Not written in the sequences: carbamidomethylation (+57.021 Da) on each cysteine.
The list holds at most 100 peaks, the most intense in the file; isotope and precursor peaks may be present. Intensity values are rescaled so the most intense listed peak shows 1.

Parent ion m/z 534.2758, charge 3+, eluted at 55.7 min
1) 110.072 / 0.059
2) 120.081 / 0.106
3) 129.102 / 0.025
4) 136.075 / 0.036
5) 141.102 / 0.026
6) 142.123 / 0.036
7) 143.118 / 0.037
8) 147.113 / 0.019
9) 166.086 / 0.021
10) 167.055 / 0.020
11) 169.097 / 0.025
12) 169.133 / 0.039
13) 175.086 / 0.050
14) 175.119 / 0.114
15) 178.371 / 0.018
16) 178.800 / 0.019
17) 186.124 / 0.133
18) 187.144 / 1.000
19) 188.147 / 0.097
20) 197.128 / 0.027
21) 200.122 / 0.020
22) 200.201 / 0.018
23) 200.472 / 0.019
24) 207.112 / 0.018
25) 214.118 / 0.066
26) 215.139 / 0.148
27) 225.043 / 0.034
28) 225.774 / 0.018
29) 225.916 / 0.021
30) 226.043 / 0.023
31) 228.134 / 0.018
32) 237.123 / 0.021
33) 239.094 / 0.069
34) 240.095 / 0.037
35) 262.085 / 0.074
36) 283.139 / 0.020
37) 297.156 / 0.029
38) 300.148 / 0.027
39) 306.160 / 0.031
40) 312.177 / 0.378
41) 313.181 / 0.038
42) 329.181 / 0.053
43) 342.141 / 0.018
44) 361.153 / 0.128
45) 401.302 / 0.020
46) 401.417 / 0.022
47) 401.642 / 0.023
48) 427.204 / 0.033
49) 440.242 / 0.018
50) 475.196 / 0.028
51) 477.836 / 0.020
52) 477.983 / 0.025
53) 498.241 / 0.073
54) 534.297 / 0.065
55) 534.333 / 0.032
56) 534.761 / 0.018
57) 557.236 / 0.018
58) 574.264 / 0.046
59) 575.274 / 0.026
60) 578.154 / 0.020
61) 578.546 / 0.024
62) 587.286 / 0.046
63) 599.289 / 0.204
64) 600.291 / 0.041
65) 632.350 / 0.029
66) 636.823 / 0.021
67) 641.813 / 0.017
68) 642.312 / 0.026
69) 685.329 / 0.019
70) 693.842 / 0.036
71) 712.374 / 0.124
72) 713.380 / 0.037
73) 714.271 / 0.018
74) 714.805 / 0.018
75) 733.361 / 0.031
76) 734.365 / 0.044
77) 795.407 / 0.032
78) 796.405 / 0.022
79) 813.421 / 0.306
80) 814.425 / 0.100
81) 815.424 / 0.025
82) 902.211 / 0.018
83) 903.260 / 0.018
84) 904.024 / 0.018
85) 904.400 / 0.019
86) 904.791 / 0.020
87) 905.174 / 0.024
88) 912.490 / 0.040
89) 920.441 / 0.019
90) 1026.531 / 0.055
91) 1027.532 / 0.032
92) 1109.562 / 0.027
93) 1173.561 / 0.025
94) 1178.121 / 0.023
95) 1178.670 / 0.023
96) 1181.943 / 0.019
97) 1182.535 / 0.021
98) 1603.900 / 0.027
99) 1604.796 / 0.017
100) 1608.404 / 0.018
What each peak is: imm(H) = 110.07; y1 = 175.12; internal-NV-CO = 186.12; a2 = 187.14; a2 isotope = 188.15; b2-H2O = 197.13; internal-NV = 214.12; b2 = 215.14; internal-IN = 228.13; internal-M(ox)N = 262.09; y5^2+ = 300.15; y2 = 312.18; y2 isotope = 313.18; b3 = 329.18; internal-NVM(ox) = 361.15; y3 = 427.20; internal-NVM(ox)N = 475.20; y4 = 498.24; y10^2+ = 587.29; y5 = 599.29; y5 isotope = 600.29; y11^2+ = 636.82; y12-NH3^2+ = 685.33; y12^2+ = 693.84; y6 = 712.37; y6 isotope = 713.38; y7-H2O = 795.41; y7-H2O isotope = 796.41; y7 = 813.42; y7 isotope = 814.43; y7 2nd isotope = 815.42; y8 = 912.49; y9 = 1026.53; y9 isotope = 1027.53; y10-CH4SO = 1109.56; y10 = 1173.56
Leading candidate: TINVM(ox)NVTLTADHR
Chance of being right: 99%
Share of listed intensity explained: 68% | Protein: Acetyltransferase component of pyruvate dehydrogenase complex (A0A0F7SEG7) | Species: Phaffia rhodozyma

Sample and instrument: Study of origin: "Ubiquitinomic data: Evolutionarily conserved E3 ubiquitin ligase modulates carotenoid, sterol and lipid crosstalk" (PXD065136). The sample material stems from Phaffia rhodozyma. Experimental condition: strain: CBS 6938; genotype: wild type; material: cells; time: 12 h culture; extract: K-ε-GG ubiquitin remnant peptide enrichment. The proteins underwent trypsin digestion. The spectra come from Q Exactive HF-X, and fragmentation was by HCD.